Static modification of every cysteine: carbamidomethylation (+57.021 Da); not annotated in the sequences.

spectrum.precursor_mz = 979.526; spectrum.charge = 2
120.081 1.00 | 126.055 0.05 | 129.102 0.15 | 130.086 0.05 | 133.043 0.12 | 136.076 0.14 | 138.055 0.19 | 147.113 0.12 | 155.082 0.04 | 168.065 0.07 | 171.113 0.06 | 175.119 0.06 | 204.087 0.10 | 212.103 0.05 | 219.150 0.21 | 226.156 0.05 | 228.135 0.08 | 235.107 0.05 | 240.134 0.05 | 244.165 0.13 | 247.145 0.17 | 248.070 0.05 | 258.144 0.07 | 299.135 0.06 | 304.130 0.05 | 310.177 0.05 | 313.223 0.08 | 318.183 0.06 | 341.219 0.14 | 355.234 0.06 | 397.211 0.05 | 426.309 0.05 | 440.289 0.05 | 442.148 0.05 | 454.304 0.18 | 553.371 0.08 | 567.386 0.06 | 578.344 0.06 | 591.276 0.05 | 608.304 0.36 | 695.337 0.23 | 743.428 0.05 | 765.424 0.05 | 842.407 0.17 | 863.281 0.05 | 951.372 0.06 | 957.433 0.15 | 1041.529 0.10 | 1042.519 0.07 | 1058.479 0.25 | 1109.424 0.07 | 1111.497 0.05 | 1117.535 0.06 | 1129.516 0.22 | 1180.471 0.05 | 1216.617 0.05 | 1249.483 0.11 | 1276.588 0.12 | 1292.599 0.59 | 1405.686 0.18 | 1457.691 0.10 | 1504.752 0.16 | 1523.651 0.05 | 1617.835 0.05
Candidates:
#1 VAGLIVLPTGCLEQ(+0.98)TMVR, 75%
Interpreted peaks: C(cam) immonium at 133.043, b2 at 171.113, y1 at 175.119, b3 at 228.135, a4 at 313.223, b4 at 341.219, internal AGLI at 355.234, a5 at 426.309, b5 at 454.304, b6 at 553.371, y11 at 1292.599, y12 at 1405.686, y13 at 1504.752, y14 at 1617.835

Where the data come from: Sample origin: Dicentrarchus labrax. Sample details: material: blood serum. Proteins were subjected to digestion with trypsin. Analysis was carried out on Orbitrap Exploris 480.